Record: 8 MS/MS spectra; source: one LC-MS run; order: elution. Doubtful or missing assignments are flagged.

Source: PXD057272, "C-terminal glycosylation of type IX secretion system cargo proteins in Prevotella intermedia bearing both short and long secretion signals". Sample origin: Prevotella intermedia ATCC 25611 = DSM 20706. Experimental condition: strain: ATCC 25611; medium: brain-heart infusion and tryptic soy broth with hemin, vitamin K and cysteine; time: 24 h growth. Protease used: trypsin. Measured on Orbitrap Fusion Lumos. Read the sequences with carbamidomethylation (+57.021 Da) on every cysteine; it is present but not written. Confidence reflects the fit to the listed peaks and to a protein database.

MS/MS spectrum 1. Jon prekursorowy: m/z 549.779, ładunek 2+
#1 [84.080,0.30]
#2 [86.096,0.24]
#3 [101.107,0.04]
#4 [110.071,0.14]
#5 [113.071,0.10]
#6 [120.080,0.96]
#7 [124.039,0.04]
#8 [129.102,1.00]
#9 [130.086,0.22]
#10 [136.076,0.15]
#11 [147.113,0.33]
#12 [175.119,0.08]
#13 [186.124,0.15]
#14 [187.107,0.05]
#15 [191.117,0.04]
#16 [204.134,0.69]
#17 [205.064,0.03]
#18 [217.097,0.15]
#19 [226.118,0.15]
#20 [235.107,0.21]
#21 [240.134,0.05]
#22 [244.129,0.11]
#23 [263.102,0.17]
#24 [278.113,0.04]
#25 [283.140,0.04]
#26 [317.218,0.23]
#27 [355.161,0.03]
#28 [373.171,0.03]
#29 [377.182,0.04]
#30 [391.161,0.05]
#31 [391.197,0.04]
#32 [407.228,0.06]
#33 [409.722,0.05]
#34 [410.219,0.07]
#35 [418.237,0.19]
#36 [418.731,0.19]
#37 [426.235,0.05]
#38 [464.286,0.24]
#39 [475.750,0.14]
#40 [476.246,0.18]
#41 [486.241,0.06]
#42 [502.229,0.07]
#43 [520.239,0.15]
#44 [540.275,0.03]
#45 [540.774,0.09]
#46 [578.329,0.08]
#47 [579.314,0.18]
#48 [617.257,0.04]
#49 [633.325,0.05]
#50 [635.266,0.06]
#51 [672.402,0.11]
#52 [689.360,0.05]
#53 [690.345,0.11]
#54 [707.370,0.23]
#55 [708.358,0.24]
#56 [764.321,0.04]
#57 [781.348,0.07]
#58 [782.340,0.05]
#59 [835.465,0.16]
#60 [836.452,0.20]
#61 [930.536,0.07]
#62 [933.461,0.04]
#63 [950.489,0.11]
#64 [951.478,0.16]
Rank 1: FDKEN[Deamidated]FLGK, probability 0.98
Matched intensity: 73%
Order not fixed by the main ion series: none
Fragment annotation:
- imm. K-NH3, 84.080
- imm. L/I, 86.096
- imm. K, 101.107
- imm. F, 120.080
- y1-H2O, 129.102
- y1-NH3, 130.086
- y1, 147.113
- y2-H2O, 186.124
- y2-NH3, 187.107
- y2, 204.134
- a2, 235.107
- internal DK, 244.129
- b2, 263.102
- y3, 317.218
- internal DKE-H2O, 355.161
- internal DKE, 373.171
- b3, 391.197
- y7-H2O++, 409.722
- y7-NH3++, 410.219
- y7++, 418.731
- y4, 464.286
- y8++, 476.246
- b4-H2O, 502.229
- b4, 520.239
- prec-H2O++, 540.774
- y5, 579.314
- b5-H2O, 617.257
- b5, 635.266
- y6-H2O, 690.345
- y6, 708.358
- b6-H2O, 764.321
- b6, 782.340
- y7, 836.452
- y8-H2O, 933.461
- y8, 951.478

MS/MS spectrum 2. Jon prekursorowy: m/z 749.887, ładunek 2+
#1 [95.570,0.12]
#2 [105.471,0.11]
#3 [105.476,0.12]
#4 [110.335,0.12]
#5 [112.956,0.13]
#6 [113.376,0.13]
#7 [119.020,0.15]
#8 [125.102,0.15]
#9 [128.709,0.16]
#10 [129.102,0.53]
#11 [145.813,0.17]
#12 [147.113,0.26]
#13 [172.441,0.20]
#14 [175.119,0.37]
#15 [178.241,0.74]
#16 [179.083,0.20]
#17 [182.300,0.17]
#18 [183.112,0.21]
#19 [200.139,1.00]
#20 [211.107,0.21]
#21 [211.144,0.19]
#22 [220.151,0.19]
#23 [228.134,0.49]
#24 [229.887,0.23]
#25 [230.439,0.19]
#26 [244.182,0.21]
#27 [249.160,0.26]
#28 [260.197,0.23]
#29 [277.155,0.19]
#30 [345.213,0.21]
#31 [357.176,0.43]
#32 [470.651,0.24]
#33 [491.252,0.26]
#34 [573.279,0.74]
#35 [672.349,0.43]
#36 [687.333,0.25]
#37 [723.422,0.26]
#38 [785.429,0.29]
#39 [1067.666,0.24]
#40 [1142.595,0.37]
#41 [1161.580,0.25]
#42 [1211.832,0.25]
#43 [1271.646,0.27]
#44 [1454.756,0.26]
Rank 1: NLESNGVIVHW[Dioxidation]AK, probability 0.85
Matched intensity: 41%
Order not fixed by the main ion series: N1-L2, S4-V7, H10-A12
Fragment annotation:
- y1-H2O, 129.102
- y1, 147.113
- a2, 200.139
- b2-NH3, 211.107
- b2, 228.134
- b3, 357.176
- y4, 573.279
- y5, 672.349
- y6, 785.429
- y10, 1142.595
- y11, 1271.646

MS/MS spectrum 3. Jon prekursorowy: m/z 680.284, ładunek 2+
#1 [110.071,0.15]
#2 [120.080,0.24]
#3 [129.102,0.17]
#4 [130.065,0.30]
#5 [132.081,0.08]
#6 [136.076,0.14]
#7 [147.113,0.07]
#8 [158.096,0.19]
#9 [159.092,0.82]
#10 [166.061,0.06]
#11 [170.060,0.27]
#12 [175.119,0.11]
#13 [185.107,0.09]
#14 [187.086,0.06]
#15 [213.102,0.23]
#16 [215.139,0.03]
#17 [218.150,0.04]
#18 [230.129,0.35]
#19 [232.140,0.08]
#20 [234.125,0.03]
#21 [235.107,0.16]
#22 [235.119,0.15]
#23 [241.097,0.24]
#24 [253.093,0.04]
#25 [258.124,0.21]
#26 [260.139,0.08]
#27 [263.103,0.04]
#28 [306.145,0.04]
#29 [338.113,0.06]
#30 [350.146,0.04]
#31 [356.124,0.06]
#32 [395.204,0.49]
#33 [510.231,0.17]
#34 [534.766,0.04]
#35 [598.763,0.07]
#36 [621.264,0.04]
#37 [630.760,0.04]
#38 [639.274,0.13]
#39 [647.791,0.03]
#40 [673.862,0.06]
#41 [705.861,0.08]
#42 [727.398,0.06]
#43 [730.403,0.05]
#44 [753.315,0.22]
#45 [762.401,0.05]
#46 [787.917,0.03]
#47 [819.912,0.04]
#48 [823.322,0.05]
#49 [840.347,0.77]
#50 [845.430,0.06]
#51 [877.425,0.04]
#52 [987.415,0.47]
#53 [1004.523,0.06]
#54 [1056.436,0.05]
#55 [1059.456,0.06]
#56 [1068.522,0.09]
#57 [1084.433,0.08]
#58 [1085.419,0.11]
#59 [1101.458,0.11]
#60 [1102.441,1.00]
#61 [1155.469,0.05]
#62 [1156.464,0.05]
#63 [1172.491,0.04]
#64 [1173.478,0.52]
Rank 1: WAN[Deamidated]FSNEDYGR, probability 0.99
Matched intensity: 65%
Order not fixed by the main ion series: none
Fragment annotation:
- imm. F, 120.080
- imm. Y, 136.076
- imm. W, 159.092
- y1, 175.119
- a2, 230.129
- y2, 232.140
- internal FS, 235.107
- b2, 258.124
- internal N[Deamidated]F, 263.103
- b3-NH3, 356.124
- y3, 395.204
- y4, 510.231
- y5-H2O, 621.264
- y5, 639.274
- y6, 753.315
- y7-NH3, 823.322
- y7, 840.347
- y8, 987.415
- y9-H2O, 1084.433
- y9-NH3, 1085.419
- y9, 1102.441
- y10-H2O, 1155.469
- y10-NH3, 1156.464
- y10, 1173.478

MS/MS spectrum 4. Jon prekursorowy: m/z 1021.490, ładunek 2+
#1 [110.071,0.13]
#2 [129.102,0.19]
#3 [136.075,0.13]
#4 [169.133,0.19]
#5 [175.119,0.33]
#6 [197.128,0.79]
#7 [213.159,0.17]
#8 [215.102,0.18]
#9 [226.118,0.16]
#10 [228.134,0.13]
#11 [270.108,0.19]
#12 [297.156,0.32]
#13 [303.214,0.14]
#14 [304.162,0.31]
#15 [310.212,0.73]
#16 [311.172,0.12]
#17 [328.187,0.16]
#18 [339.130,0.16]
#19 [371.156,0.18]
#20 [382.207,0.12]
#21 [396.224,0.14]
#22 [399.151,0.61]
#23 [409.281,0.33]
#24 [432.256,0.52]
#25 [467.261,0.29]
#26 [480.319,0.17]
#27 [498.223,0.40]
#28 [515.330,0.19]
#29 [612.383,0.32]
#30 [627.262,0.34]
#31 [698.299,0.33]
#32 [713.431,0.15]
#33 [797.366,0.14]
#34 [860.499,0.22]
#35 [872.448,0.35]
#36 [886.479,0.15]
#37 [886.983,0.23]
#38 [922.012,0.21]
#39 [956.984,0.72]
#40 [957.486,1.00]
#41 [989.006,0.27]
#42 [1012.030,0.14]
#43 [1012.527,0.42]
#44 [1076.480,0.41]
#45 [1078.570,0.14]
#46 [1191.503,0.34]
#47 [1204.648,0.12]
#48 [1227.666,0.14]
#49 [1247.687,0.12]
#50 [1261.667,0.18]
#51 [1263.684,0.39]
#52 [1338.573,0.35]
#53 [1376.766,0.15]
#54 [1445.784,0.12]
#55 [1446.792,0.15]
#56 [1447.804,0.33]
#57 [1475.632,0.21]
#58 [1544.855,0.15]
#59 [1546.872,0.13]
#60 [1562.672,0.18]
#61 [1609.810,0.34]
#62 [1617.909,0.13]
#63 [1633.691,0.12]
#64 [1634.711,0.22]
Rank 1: [Delta:H(2)C(2)]-VALVASHFDGVECEVNNR, probability 0.85
Matched intensity: 25%
Order not fixed by the main ion series: V1-A2, G10-N17
Fragment annotation:
- imm. H, 110.071
- a2, 169.133
- y1, 175.119
- b2, 197.128
- b3, 310.212
- b4, 409.281
- b5, 480.319
- y9, 1076.480
- y10, 1191.503
- y11, 1338.573
- y12, 1475.632
- y13, 1562.672
- y14, 1633.691

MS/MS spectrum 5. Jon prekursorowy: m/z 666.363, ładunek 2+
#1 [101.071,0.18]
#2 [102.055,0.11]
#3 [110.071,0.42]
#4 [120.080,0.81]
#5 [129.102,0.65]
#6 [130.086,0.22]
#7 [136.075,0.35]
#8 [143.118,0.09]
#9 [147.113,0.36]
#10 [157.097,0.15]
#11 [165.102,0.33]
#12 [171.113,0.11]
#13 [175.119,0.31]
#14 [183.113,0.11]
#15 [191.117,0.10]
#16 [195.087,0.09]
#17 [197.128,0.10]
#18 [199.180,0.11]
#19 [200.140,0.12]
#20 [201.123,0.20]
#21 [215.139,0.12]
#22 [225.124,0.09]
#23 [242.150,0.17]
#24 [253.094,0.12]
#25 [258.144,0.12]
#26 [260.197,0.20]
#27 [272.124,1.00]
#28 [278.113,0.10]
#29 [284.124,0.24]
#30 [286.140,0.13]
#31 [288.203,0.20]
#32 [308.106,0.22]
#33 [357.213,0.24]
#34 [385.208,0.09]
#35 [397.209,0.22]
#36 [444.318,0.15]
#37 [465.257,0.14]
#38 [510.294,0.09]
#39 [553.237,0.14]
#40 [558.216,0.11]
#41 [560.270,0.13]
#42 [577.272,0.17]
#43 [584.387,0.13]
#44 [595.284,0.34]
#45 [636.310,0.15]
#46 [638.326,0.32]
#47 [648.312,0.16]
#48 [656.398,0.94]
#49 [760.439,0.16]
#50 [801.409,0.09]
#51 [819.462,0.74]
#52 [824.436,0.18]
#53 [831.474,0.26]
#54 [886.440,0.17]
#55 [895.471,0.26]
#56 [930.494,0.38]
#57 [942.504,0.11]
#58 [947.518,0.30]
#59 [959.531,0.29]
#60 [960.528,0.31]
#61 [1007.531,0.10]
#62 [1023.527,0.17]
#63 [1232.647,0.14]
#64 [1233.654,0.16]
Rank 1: no confident match

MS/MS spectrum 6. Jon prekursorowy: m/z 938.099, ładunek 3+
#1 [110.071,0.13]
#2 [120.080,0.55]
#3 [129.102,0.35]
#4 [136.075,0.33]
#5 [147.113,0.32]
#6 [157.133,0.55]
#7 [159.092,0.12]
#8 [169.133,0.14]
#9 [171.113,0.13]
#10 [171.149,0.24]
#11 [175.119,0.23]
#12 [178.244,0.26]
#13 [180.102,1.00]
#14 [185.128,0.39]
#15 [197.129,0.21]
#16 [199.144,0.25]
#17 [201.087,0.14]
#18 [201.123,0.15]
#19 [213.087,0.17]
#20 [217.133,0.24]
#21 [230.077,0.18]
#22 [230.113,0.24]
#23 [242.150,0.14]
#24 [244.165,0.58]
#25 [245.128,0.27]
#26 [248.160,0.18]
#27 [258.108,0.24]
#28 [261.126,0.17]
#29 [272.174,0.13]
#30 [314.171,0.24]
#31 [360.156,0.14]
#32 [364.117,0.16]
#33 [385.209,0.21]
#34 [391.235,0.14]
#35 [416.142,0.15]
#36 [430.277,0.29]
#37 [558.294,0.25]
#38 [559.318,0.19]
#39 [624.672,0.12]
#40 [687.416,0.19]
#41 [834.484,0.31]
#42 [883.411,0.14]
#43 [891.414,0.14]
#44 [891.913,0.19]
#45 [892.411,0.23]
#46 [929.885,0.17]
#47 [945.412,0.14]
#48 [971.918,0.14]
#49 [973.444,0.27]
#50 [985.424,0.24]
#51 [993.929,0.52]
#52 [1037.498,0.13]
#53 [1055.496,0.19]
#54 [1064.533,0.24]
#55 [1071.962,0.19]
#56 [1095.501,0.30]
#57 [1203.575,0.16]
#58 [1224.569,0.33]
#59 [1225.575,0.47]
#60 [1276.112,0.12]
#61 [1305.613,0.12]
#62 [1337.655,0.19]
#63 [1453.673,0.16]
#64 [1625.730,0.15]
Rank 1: ALEAVDNIPAGGGDNFVYENGIFYTK + a potassium ion in place of a proton (+37.956 Da) (site open), probability 0.40
Fragment annotation:
- imm. F, 120.080
- y1-H2O, 129.102
- imm. Y, 136.075
- y1, 147.113
- a2, 157.133
- b2, 185.128
- y2, 248.160
- b3, 314.171
- b4, 385.209
- y4, 558.294
- y17++, 945.412
- y18-NH3++, 985.424
- y18++, 993.929

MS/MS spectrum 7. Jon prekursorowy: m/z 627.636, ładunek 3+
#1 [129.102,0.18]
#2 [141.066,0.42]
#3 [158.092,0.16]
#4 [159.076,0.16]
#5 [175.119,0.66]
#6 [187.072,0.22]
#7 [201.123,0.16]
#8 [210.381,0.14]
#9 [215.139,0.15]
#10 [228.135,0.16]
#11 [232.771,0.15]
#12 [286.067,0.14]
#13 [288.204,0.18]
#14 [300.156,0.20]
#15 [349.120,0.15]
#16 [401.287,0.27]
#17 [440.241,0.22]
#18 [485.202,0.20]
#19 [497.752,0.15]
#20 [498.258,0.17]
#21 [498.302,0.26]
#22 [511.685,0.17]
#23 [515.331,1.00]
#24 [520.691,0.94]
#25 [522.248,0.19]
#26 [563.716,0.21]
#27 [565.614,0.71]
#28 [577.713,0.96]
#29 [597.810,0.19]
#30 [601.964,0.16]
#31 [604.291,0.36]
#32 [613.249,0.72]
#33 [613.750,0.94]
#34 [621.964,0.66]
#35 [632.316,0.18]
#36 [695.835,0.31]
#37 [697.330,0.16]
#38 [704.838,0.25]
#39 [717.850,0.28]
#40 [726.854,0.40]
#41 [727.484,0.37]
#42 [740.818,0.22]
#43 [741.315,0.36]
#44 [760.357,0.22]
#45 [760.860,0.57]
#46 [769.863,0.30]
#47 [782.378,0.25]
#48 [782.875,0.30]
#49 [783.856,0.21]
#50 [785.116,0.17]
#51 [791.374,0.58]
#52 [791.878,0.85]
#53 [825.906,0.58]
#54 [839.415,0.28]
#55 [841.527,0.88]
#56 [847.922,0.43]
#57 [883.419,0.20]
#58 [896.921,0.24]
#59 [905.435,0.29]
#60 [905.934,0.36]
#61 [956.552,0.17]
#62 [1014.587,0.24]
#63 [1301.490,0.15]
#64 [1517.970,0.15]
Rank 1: ADLEEETVDNVLNILR + a calcium ion in place of two protons (+37.947 Da) (site open), probability 0.90
Fragment annotation:
- y1-NH3, 158.092
- a2, 159.076
- y1, 175.119
- b2, 187.072
- y2, 288.204
- b3, 300.156
- y3, 401.287
- y8++, 497.752
- y8++ M+1, 498.258
- y4-NH3, 498.302
- y4, 515.331
- y14+++, 565.614
- y10++, 597.810
- prec-NH3+++, 621.964
- y12-H2O++, 717.850
- y12++, 726.854
- y6, 727.484
- y13-H2O++, 782.378
- y13-H2O++ M+1, 782.875
- y13++, 791.374
- y13++ M+1, 791.878
- y7, 841.527
- y14++, 847.922
- y15-NH3++, 896.921
- y15++, 905.435
- y15++ M+1, 905.934

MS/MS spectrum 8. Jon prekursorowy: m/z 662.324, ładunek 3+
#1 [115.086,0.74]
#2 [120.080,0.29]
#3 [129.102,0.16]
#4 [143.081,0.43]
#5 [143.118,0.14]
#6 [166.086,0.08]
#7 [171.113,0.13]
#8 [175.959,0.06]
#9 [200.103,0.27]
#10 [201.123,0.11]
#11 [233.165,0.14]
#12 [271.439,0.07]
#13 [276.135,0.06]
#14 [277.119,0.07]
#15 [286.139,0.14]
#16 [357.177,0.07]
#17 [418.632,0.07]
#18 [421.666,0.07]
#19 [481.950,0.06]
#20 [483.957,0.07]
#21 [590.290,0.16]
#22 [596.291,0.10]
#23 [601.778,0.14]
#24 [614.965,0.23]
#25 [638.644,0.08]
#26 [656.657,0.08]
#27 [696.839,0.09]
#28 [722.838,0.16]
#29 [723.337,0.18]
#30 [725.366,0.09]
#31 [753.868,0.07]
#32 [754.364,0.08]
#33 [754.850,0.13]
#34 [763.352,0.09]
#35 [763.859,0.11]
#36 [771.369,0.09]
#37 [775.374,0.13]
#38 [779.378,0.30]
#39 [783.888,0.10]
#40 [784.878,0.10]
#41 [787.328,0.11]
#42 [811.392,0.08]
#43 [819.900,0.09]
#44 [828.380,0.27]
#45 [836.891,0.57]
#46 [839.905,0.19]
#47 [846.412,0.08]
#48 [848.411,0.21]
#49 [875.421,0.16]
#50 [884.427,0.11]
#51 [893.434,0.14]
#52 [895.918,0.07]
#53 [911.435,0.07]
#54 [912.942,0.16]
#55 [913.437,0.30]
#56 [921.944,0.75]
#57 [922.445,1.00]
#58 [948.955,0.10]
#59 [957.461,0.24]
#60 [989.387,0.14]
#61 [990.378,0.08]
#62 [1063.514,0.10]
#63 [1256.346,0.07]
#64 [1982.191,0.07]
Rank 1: AAGLDIKDVLSDIVENQF plus a calcium ion in place of two protons (+37.947 Da), site not determined, probability 0.90
Fragment annotation:
- a2, 115.086
- imm. F, 120.080
- b2, 143.081
- internal GL-CO, 143.118
- y1, 166.086
- internal GL, 171.113
- b3, 200.103
- internal LS, 201.123
- y2-H2O, 276.135
- y2-NH3, 277.119
- internal GLD, 286.139
- internal AGLD, 357.177
- y16+++, 614.965
- y17+++, 638.644
- y12++, 722.838
- y12++ M+1, 723.337
- y13++, 779.378
- y6, 787.328
- y14-NH3++, 828.380
- y14++, 836.891
- b16++, 846.412
- y15-H2O++, 884.427
- y15++, 893.434
- y16-H2O++, 912.942
- y16-NH3++, 913.437
- y16++, 921.944
- y16++ M+1, 922.445
- y17-NH3++, 948.955
- y17++, 957.461
- y8, 989.387